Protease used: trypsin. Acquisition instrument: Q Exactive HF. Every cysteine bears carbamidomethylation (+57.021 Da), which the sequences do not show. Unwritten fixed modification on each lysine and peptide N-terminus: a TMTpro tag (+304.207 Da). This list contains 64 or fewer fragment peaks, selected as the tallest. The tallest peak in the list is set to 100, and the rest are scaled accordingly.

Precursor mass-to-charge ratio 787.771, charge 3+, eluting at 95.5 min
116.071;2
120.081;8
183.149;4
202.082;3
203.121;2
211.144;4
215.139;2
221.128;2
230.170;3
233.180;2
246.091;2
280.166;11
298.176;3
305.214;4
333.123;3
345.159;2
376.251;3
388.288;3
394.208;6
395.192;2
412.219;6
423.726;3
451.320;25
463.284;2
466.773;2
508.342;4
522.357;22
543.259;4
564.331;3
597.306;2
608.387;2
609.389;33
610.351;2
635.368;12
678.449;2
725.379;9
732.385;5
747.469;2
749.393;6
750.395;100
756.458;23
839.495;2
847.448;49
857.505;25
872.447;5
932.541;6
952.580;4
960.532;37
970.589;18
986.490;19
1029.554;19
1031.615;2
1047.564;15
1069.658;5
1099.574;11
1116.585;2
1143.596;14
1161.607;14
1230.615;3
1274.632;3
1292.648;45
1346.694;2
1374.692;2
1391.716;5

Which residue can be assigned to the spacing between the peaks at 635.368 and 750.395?
A residue mass of 115.027, that of aspartate (D), matches the observed gap of 115.027.

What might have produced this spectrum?
1) ASTADPLSNMVLTFSAK | near certain, 99%

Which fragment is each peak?
immonium F at 120.08 | internal PL-CO at 183.15 | internal SN at 202.08 | internal PL at 211.14 | internal LT at 215.14 | internal NM at 246.09 | internal PLS-H2O at 280.17 | internal PLS at 298.18 | whole tag at 305.21 | internal SNM at 333.12 | internal NMV at 345.16 | b1 at 376.25 | internal PLSN at 412.22 | y1 at 451.32 | b2 at 463.28 | y2 at 522.36 | internal PLSNM at 543.26 | b3 at 564.33 | y3 at 609.39 | b4 at 635.37 | b5-H2O at 732.39 | b5 at 750.40 | y4 at 756.46 | y5-H2O at 839.50 | b6 at 847.45 | y5 at 857.51 | a7 at 932.54 | y6-H2O at 952.58 | b7 at 960.53 | y6 at 970.59 | b8-H2O at 1029.55 | b8 at 1047.56 | y7 at 1069.66 | b9-H2O at 1143.60 | b9 at 1161.61 | b10-H2O at 1274.63 | b10 at 1292.65 | b11-NH3 at 1374.69 | b11 at 1391.72

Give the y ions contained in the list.
y1, y2, y3, y4, y5, y6 and y7.